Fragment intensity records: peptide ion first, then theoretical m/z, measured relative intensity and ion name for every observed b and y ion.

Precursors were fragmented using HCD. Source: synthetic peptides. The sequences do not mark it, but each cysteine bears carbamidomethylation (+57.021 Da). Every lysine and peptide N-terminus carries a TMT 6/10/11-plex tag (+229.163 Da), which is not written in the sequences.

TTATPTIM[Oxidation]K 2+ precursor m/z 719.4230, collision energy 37
BEGIN PEAKS
331.218   43% b1,
376.276   47% y1,
417.751   3% y5++,
432.266   37% b2,
503.303   62% b3,
523.311   12% y2,
604.350   100% b4,
636.395   4% y3,
802.451   18% b6,
834.496   31% y5,
915.535   18% b7,
935.543   8% y6,
1006.580   5% y7,
1107.628   5% y8
END PEAKS

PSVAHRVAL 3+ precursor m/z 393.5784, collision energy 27
BEGIN PEAKS
132.102   17% y1,
203.139   6% y2,
298.187   31% y5++,
333.706   14% y6++,
361.213   12% b5++,
383.240   8% y7++,
414.255   45% b2,
439.264   28% b6++,
458.309   25% y4,
488.798   12% b7++,
513.323   19% b3,
524.317   38% b8++,
584.361   11% b4,
595.367   100% y5,
666.405   43% y6,
765.473   6% y7
END PEAKS

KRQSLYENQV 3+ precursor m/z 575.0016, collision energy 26
BEGIN PEAKS
118.086   10% y1,
246.145   7% y2,
360.188   3% y3,
479.814   2% b4++,
617.887   15% b6++,
682.409   44% b7++,
739.430   100% b8++,
803.459   61% b9++
END PEAKS

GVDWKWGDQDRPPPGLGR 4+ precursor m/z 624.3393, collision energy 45
BEGIN PEAKS
175.119   59% y1,
232.140   9% y2,
250.153   5% y5++,
287.192   22% b1,
298.679   16% y6++,
345.224   3% y3,
347.206   6% y7++,
386.260   26% b2,
402.246   9% y4,
425.256   20% y8++,
499.299   47% y5,
501.287   92% b3,
522.816   32% b5++,
546.799   18% y10++,
596.352   42% y6,
601.318   6% b11+++,
615.855   5% b6++,
632.823   4% y12++,
644.366   6% b7++,
665.357   6% y15+++,
666.020   3% b13+++,
687.366   13% b4,
693.404   100% y7,
701.880   20% b8++,
717.378   4% b15+++,
725.863   4% y13++,
765.909   3% b9++,
823.422   9% b10++,
849.505   4% y8,
904.492   3% y14++,
1075.563   8% b15++,
1092.591   8% y10
END PEAKS

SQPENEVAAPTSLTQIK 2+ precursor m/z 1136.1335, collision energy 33
BEGIN PEAKS
317.202   35% b1,
376.276   75% y1,
445.261   91% b2,
489.360   38% y2,
542.314   3% b3,
617.418   25% y3,
671.356   22% b4,
718.466   37% y4,
785.399   23% b5,
831.550   10% y5,
914.442   61% b6,
918.582   14% y6,
1013.510   49% b7,
1019.630   6% y7,
1084.547   66% b8,
1116.683   100% y8,
1155.584   73% b9,
1187.720   34% y9,
1258.757   32% y10,
1353.685   4% b11,
1357.825   11% y11,
1440.717   4% b12,
1486.868   4% y12,
1553.801   4% b13,
1600.911   4% y13,
1654.849   2% b14,
1729.953   2% y14,
1827.006   11% y15,
1895.991   3% b16
END PEAKS

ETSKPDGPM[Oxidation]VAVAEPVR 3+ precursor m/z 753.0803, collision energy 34
BEGIN PEAKS
175.119   9% y1,
359.213   4% b1,
371.240   13% y3,
452.779   13% b4++,
558.819   100% b6++,
587.329   6% b7++,
670.388   2% y6,
709.374   4% b9++,
741.425   4% y7,
758.908   4% b10++,
794.426   4% b11++,
840.494   2% y8,
843.960   2% b12++,
879.479   2% b13++,
944.000   4% b14++,
1141.603   11% y11
END PEAKS

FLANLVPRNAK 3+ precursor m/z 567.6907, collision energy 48
BEGIN PEAKS
376.276   26% y1,
377.239   57% b1,
407.758   12% y5++,
447.313   19% y2,
490.323   42% b2,
513.835   2% y7++,
561.360   75% b3,
570.858   4% b8++,
606.375   5% y9++,
662.917   5% y10++,
675.403   100% b4,
788.487   21% b5,
814.510   8% y5,
887.555   6% b6,
913.578   2% y6,
1026.662   2% y7,
1140.705   2% y8,
1211.742   3% y9
END PEAKS

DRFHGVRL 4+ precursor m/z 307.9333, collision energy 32
BEGIN PEAKS
132.102   1% y1,
194.139   2% y3++,
251.153   100% b2++,
262.480   9% b4+++,
288.203   34% y2,
291.180   5% y5++,
295.512   1% y7+++,
324.687   7% b3++,
345.197   15% b1,
387.271   17% y3,
393.216   9% b4++,
421.727   9% b5++,
442.764   1% y7++,
444.293   49% y4,
471.261   1% b6++,
501.298   3% b2,
581.352   2% y5,
648.367   2% b3
END PEAKS

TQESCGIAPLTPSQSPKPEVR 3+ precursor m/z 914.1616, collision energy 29
BEGIN PEAKS
175.119   10% y1,
274.187   23% y2,
331.218   8% b1,
459.276   8% b2,
477.800   10% y6++,
500.283   13% y4,
521.316   6% y7++,
585.346   5% y8++,
588.319   16% b3,
628.862   2% y9++,
675.351   9% b4,
677.388   66% y10++,
727.912   20% y11++,
784.454   1% y12++,
832.980   49% y13++,
835.382   11% b5,
857.541   1% y5,
868.499   15% y14++,
892.403   59% b6,
953.552   4% y16++,
954.593   22% y6,
1005.487   55% b7,
1033.567   3% y17++,
1041.625   15% y7,
1076.524   100% b8,
1121.101   6% b17++,
1141.604   3% y19++,
1169.684   6% y8,
1173.577   2% b9,
1205.634   4% y20++,
1234.149   12% b19++,
1256.716   12% y9,
1283.683   7% b20++,
1286.661   12% b10,
1353.769   87% y10,
1387.709   17% b11,
1454.816   16% y11,
1567.901   4% y12,
1664.953   23% y13,
1735.990   5% y14
END PEAKS

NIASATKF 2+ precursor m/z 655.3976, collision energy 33
BEGIN PEAKS
344.213   100% b1,
457.297   75% b2,
523.344   20% y2,
528.334   54% b3,
572.858   67% b7++,
615.366   27% b4,
624.392   30% y3,
686.403   28% b5,
695.429   24% y4,
782.461   50% y5,
787.451   15% b6,
853.498   76% y6,
966.582   30% y7
END PEAKS

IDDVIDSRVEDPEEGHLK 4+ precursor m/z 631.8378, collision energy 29
BEGIN PEAKS
313.713   18% y3++,
342.224   22% y4++,
343.254   4% b1,
376.276   52% y1,
406.745   13% y5++,
458.281   4% b2,
489.360   49% y2,
519.793   63% y7++,
542.288   71% y12+++,
572.314   5% b8++,
573.308   18% b3,
626.419   3% y3,
651.348   7% y15+++,
672.377   9% b4,
679.331   12% b16+++,
683.440   8% y4,
691.362   5% y10++,
743.883   100% b11++,
812.483   6% y5,
856.931   18% b13++,
900.488   51% b6,
921.452   21% b14++,
949.963   37% b15++,
1018.492   3% b16++
END PEAKS

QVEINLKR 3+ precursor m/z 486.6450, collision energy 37
BEGIN PEAKS
175.119   60% y1,
266.692   3% y2++,
323.234   6% y3++,
358.229   49% b1,
380.256   5% y4++,
436.798   69% y5++,
457.297   51% b2,
501.319   8% y6++,
532.377   3% y2,
550.853   30% y7++,
586.340   100% b3,
642.408   49% b7++,
645.461   1% y3,
699.424   24% b4,
759.504   6% y4,
813.467   24% b5,
872.588   7% y5,
926.551   10% b6,
1001.630   8% y6,
1100.699   10% y7
END PEAKS